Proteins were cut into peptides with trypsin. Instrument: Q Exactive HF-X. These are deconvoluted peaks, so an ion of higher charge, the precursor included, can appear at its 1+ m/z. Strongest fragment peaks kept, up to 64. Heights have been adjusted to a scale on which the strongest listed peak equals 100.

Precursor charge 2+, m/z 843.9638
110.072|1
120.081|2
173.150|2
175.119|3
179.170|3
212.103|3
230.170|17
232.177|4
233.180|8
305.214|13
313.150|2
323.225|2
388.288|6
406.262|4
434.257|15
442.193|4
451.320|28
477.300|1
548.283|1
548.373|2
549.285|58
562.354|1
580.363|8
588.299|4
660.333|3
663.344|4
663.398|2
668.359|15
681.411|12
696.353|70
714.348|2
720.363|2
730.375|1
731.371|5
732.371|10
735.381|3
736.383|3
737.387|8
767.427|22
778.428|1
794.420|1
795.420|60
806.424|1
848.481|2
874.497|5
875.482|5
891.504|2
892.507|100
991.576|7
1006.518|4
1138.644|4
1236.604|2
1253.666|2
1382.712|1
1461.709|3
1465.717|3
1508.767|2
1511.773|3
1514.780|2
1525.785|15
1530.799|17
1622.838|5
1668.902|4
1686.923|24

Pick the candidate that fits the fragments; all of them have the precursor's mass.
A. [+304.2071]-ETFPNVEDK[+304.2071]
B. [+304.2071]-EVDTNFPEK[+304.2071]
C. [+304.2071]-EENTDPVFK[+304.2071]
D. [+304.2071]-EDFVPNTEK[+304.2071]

Result: D, [+304.2071]-EDFVPNTEK[+304.2071]. How many b and y ions does each candidate match? 4 for A, 5 for B, 4 for C and 13 for D.

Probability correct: 99%
What each peak is:
451.320: y1
580.363: y2
681.411: y3
892.507: y5
991.576: y6
1138.644: y7
1253.666: y8
434.257: b1
549.285: b2
696.353: b3
795.420: b4
1006.518: b6
1236.604: b8
562.354: y2-H2O
663.398: y3-H2O
778.428: y4-NH3
874.497: y5-H2O
875.482: y5-NH3
406.262: a1
668.359: a3
767.427: a4
1686.923: p
212.103: internal PN
313.150: internal PNT
442.193: internal PNTE
120.081: F immonium
305.214: intact tag